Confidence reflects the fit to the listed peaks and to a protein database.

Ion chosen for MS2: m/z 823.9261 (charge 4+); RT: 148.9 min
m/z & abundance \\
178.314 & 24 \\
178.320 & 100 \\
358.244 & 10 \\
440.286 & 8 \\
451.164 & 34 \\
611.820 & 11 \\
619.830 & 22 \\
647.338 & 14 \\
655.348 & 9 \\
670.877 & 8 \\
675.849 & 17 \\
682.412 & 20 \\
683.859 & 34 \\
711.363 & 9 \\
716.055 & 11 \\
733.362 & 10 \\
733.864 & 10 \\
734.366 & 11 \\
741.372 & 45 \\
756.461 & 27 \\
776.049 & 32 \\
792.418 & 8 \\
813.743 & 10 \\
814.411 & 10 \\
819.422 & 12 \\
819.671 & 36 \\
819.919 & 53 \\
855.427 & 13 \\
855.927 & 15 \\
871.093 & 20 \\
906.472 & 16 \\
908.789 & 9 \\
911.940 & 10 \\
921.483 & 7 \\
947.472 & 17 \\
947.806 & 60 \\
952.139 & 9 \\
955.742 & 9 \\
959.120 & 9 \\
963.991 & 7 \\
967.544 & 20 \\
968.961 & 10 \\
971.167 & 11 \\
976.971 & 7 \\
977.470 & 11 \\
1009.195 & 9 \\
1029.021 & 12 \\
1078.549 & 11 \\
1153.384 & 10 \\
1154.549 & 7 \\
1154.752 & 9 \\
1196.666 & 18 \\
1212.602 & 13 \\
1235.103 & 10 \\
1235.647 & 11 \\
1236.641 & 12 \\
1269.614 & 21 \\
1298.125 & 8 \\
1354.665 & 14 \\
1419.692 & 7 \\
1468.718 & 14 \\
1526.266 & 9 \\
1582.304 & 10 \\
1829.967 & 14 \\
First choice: LNIVEIGDLPLYNEDIDGATPPAAYSTFRK - confident
Theoretical neutral mass: 3291.6663 Da
Error: +2.7 ppm
Cleavages seen: 15 of 29
Precursor neutral mass: 3291.675 Da
Residues whose order the peaks leave open: L1-I3, P10-Y12, D15-I16, T20-R29
Peak assignments:
m/z 819.919: precursor-NH3++++ 13C
m/z 741.372: y14++
m/z 819.671: precursor-NH3++++
m/z 683.859: y13++
m/z 776.049: y21+++
m/z 756.461: c7
m/z 619.830: y11++
m/z 1269.614: z23++
m/z 871.093: y24+++
m/z 682.412: b6
m/z 967.544: b9
m/z 675.849: z13++
m/z 855.927: y16++ 13C
m/z 1468.718: z27++
m/z 1354.665: z25++
m/z 647.338: z12++
m/z 855.427: y16++
m/z 819.422: precursor-H2O++++
m/z 977.470: y18++ 13C
m/z 611.820: z11++
m/z 734.366: z14++ 13C2
m/z 733.864: z14++ 13C
m/z 968.961: z18++
m/z 1582.304: c29++
m/z 911.940: z17++
m/z 813.743: y22+++
m/z 358.244: c3
m/z 733.362: z14++
m/z 908.789: y25+++
m/z 655.348: y12++
m/z 440.286: b4
m/z 1298.125: z24++
m/z 976.971: y18++

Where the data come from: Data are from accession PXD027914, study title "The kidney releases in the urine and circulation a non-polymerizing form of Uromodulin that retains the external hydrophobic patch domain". Proteins were cut into peptides with trypsin. Ion dissociation was performed by EThcD.